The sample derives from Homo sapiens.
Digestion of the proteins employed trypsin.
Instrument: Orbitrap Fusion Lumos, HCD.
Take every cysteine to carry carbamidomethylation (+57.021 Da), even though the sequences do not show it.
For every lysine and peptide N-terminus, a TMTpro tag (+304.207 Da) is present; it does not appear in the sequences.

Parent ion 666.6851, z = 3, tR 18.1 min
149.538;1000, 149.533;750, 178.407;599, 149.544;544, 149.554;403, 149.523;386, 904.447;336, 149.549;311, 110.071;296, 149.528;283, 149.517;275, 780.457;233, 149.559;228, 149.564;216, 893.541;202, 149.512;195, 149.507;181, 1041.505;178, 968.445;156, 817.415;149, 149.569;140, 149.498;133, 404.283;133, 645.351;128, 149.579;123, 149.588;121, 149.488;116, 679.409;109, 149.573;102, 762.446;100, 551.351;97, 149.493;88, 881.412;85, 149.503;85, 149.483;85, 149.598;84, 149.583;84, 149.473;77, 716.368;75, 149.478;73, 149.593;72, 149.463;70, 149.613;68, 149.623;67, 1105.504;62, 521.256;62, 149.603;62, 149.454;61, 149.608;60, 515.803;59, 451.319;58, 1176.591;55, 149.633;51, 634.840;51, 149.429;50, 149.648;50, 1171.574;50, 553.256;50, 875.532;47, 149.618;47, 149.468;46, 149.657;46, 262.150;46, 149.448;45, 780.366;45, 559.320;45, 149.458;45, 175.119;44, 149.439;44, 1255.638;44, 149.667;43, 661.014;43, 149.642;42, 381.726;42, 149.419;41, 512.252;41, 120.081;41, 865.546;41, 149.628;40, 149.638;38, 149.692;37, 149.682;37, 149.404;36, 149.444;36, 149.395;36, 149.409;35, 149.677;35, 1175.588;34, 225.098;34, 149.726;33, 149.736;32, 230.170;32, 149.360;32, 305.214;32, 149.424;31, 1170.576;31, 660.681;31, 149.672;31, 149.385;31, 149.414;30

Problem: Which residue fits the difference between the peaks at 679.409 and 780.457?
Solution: The gap comes to 101.048. The residue that fits is threonine (T), residue mass 101.048.

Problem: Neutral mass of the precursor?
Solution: The value is 1997.033 Da, the product of (m/z − 1.00728) and 3.

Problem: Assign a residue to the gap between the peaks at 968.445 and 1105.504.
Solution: The separation is 137.059, consistent with histidine (H) at residue mass 137.059.

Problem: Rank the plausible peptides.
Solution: VFQTLHSTGQSSM[Oxidation]VR - 99%

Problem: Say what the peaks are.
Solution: 904.447 y9-CH4SO, 110.071 immonium H, 780.457 b4, 893.541 b5, 1041.505 y10-CH4SO, 968.445 y9, 817.415 y8-CH4SO, 404.283 b1, 645.351 precursor-CH4SO^3+, 679.409 b3, 762.446 b4-H2O, 551.351 b2, 881.412 y8, 716.368 y7-CH4SO, 1105.504 y10, 521.256 y10-CH4SO^2+, 515.803 b6^2+, 553.256 y10^2+, 875.532 b5-H2O, 780.366 y7, 559.320 b7^2+, 175.119 y1, 1255.638 y12-CH4SO, 661.014 precursor-NH3^3+, 120.081 immonium F, 865.546 a5, 305.214 cleaved tag, 660.681 precursor-H2O^3+

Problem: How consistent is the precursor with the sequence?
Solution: The calculated value is m/z 666.6848, and the resulting error is +0.5 ppm.

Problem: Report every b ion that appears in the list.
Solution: b1, b2, b3, b4, b5, b6 and b7.

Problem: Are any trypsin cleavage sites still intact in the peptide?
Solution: No.

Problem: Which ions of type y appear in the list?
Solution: y1, y7, y8, y9 and y10.